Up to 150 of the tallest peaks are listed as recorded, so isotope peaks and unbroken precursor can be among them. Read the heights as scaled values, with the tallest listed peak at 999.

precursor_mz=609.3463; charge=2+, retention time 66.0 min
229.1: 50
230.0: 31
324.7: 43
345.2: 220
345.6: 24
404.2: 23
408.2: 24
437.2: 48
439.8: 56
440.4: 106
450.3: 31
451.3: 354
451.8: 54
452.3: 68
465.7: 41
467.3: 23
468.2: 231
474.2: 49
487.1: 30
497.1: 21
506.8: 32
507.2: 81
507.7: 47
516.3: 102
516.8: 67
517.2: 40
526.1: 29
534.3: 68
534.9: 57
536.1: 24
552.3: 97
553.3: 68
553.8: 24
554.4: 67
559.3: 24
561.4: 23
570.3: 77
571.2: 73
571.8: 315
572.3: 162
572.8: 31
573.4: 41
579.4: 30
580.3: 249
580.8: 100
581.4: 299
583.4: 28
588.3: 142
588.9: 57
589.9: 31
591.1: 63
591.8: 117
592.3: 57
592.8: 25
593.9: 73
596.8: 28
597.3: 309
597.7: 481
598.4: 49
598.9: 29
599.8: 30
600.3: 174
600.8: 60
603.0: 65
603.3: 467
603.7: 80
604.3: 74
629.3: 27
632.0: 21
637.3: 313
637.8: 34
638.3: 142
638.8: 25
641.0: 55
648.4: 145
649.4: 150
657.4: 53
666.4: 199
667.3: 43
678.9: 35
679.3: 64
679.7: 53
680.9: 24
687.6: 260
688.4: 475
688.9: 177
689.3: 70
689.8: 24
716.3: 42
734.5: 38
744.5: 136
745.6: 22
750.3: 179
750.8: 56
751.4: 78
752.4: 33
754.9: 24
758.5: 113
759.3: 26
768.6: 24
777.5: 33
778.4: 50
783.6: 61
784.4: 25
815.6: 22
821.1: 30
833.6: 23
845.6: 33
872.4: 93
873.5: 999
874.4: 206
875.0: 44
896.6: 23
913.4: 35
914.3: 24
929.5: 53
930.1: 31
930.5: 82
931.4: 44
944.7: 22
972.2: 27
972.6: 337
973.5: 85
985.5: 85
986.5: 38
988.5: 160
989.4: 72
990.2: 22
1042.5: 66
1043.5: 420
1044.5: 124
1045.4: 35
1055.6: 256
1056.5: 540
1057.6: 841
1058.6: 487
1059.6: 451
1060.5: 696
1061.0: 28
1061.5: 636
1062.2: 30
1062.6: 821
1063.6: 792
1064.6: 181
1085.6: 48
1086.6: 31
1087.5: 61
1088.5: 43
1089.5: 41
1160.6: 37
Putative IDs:
- [TMTpro]-YLYEVAR [secure]
Modifications: a TMTpro tag on the N-terminus | Chemical formula: C51[13C]7H89N11[15N]2O15 | Share of listed intensity explained: 21% | Backbone bonds with an ion: 6 of 6 | Neutral mass: 1216.678 Da | Order not fixed by the main ion series: none
Interpreted peaks:
y3+: 345.2
a1+: 440.4
b1+: 468.2
y4+: 474.2
b2+: 581.4
prec-H2O++: 600.3
y5+: 637.3
b3+: 744.5
b3+ M+1: 745.6
y6+: 750.3
b4+: 873.5
b4+ M+1: 874.4
b5+: 972.6
b5+ M+1: 973.5
b6+: 1043.5
b6+ M+1: 1044.5

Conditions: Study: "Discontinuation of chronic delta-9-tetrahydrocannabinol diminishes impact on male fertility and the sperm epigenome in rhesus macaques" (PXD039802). The sample was obtained from Macaca mulatta. enzyme=trypsin. MS/MS acquired on Orbitrap Fusion. Fragment m/z values are accurate only to about 0.5.